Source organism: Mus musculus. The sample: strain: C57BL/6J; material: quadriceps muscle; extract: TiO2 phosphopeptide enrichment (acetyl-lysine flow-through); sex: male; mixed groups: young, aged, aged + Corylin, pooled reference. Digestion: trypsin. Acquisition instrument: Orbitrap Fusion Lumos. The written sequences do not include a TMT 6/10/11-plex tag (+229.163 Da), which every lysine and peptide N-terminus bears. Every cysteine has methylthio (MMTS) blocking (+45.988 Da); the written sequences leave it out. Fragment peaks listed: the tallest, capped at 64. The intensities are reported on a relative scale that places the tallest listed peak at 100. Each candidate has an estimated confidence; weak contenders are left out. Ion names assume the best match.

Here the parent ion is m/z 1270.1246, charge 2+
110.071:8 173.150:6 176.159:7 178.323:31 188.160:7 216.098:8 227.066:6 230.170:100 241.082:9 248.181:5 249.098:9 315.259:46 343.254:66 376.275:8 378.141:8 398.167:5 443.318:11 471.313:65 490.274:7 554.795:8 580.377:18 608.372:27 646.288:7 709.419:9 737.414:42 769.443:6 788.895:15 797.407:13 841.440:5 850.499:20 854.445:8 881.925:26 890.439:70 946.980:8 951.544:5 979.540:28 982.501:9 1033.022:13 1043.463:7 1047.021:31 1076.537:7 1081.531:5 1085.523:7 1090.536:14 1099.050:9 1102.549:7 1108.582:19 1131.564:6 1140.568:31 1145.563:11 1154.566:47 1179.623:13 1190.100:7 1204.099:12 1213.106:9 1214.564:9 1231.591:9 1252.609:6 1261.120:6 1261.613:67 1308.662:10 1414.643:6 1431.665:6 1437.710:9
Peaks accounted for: 1102.549 -> y10, 1231.591 -> y11, 1431.665 -> y13, 343.254 -> b1, 471.313 -> b2, 608.372 -> b3, 737.414 -> b4, 850.499 -> b5, 979.540 -> b6, 1108.582 -> b7, 1179.623 -> b8, 1308.662 -> b9, 1437.710 -> b10, 797.407 -> b11++, 890.439 -> b13++, 946.980 -> b14++, 982.501 -> b15++, 1047.021 -> b16++, 1090.536 -> b17++, 1154.566 -> b18++, 1204.099 -> b19++, 1085.523 -> y10-NH3, 1214.564 -> y11-NH3, 1414.643 -> y13-NH3, 788.895 -> b11-NH3++, 881.925 -> b13-NH3++, 1081.531 -> b17-H2O++, 1145.563 -> b18-H2O++, 315.259 -> a1, 443.318 -> a2, 580.377 -> a3, 709.419 -> a4, 951.544 -> a6, 1261.120 -> precursor-H2O++, 1261.613 -> precursor-NH3++, 216.098 -> internal-SQ, 110.071 -> imm(H), 230.170 -> intact tag
Candidate peptides: {"IQHELEEAEERADIAESQVN": 0.50, "LQHELEEAEERADIAESQVN": 0.50}
Mass alone cannot separate the I and L versions.